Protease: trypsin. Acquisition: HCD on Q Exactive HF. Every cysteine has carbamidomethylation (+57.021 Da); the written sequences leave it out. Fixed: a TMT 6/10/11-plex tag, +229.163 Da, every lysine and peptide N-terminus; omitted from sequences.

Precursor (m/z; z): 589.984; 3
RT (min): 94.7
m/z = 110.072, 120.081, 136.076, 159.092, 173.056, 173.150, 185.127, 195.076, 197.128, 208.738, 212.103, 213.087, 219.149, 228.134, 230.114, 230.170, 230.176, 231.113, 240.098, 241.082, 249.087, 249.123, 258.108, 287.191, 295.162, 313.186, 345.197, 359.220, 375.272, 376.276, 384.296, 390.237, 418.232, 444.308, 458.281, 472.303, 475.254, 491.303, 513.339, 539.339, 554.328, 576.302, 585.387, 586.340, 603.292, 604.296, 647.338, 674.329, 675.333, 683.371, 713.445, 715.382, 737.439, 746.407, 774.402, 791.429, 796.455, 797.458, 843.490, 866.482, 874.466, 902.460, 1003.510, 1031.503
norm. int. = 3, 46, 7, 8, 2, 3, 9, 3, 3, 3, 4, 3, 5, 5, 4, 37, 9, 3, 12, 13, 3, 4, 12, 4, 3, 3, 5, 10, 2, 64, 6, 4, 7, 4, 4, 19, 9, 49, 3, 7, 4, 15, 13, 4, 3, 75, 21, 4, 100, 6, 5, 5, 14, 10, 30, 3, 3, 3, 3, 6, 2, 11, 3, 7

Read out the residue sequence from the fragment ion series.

For the precursor at m/z 589.984 in charge state 3+, the neutral mass is 1766.930 Da.

y-ion ladder, read starting at the C-terminus, from H2O plus a proton (19.018):
y1 376.276: +357.258 = K(+229.16)
y2 491.303: +115.027 = D
y4 737.439: +246.136 = a gap (could be F + V, in either order)
y5 866.482: +129.043 = E
Last y ion to whole peptide (MH+): 901.46 = a gap that this step does not resolve

b-ion series, N-terminus onward, starting at 1.007 (a proton):
b1 287.191: +286.184 = G with the terminal +229.16
b2 418.232: +131.041 = M
b3 475.254: +57.022 = G
b4 604.296: +129.042 = E
b5 675.333: +71.037 = A
b6 774.402: +99.069 = V
b7 902.460: +128.058 = Q
b8 1031.503: +129.043 = E

Sequence with mass gaps: GMGEAVQE(246.136 Da)DK.

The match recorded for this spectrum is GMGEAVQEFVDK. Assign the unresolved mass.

246.136 Da is FV, whose residues add up to 246.137.
The whole peptide comes to 1766.928 Da, against 1766.930 measured.

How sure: very strong
Marked peaks:
mz,ion
120.081,immonium F
228.134,int(VQ)
230.114,int(QE-CO)
230.170,whole tag
240.098,int(QE-H2O)
258.108,int(QE)
287.191,b1+
376.276,y1+
390.237,a2+
418.232,b2+
475.254,b3+
491.303,y2+
576.302,a4+
604.296,b4+
647.338,a5+
675.333,b5+
737.439,y4+
746.407,a6+
774.402,b6+
866.482,y5+
874.466,a7+
902.460,b7+
1003.510,a8+
1031.503,b8+